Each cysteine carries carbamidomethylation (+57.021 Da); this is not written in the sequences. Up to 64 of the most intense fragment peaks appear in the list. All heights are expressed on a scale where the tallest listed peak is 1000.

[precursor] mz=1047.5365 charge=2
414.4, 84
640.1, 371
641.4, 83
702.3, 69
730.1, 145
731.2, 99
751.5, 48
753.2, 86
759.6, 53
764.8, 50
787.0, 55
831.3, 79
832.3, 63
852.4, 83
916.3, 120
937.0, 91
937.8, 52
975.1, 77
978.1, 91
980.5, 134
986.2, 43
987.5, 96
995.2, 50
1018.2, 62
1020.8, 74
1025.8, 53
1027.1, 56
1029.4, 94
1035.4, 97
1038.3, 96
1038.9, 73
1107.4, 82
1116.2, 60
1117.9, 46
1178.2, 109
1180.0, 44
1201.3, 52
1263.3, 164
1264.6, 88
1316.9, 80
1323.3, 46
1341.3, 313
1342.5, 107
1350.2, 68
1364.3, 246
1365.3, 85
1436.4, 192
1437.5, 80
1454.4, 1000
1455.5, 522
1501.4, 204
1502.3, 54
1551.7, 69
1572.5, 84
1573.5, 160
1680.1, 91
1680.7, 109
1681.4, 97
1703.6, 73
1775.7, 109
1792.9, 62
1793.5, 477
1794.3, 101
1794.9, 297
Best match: GYGIMAHTFEAYLPELPGK
Probability correct: 90%
Alternatives: none in contention
Modified residues: none | Formula: C98H144N22O27S | Theoretical neutral mass: 2093.0292 Da | Precursor mass error: +14.0 ppm | Explained intensity: 68% | Cleavages seen: 13 of 18 | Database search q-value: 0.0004 | Taxon: Trichococcus patagoniensis | Precursor neutral mass: 2093.058 Da | Order taken from the database: G1-I4, P17-K19
Fragment assignments:
414.4, 84 "unknown"
640.1, 371 "y6"
641.4, 83 "unknown"
702.3, 69 "a7"
730.1, 145 "b7"
731.2, 99 "unknown"
751.5, 48 "y13++"
753.2, 86 "y7"
759.6, 53 "unknown"
764.8, 50 "unknown"
787.0, 55 "unknown"
831.3, 79 "b8"
832.3, 63 "unknown"
852.4, 83 "y15++"
916.3, 120 "y8"
937.0, 91 "unknown"
937.8, 52 "unknown"
975.1, 77 "unknown"
978.1, 91 "b9"
980.5, 134 "unknown"
986.2, 43 "unknown"
987.5, 96 "y9"
995.2, 50 "unknown"
1018.2, 62 "unknown"
1020.8, 74 "unknown"
1025.8, 53 "unknown"
1027.1, 56 "unknown"
1029.4, 94 "unknown"
1035.4, 97 "unknown"
1038.3, 96 "parent-H2O++"
1038.9, 73 "unknown"
1107.4, 82 "b10"
1116.2, 60 "y10"
1117.9, 46 "unknown"
1178.2, 109 "b11"
1180.0, 44 "unknown"
1201.3, 52 "unknown"
1263.3, 164 "y11"
1264.6, 88 "unknown"
1316.9, 80 "unknown"
1323.3, 46 "b12-H2O"
1341.3, 313 "b12"
1342.5, 107 "b12 isotope"
1350.2, 68 "unknown"
1364.3, 246 "y12"
1365.3, 85 "y12 isotope"
1436.4, 192 "b13-H2O"
1437.5, 80 "b13-H2O isotope"
1454.4, 1000 "b13"
1455.5, 522 "b13 isotope"
1501.4, 204 "y13"
1502.3, 54 "y13 isotope"
1551.7, 69 "b14"
1572.5, 84 "y14"
1573.5, 160 "unknown"
1680.1, 91 "unknown"
1680.7, 109 "b15"
1681.4, 97 "unknown"
1703.6, 73 "y15"
1775.7, 109 "b16-H2O"
1792.9, 62 "unknown"
1793.5, 477 "b16"
1794.3, 101 "unknown"
1794.9, 297 "unknown"

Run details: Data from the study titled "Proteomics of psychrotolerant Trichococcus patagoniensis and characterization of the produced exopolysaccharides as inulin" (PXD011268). Taxonomy: Trichococcus patagoniensis. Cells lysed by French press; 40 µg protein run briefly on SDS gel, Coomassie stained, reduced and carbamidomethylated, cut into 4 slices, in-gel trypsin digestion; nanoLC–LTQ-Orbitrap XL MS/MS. The sample: strain: DSM 18806T; material: cells; treatment: growth at 0 °C; extract: French press lysate, in-gel tryptic digest; fraction: gel slice b. For digestion, trypsin was used. Fragmentation by CID. MS2 resolution: low (0.5 m/z tolerance).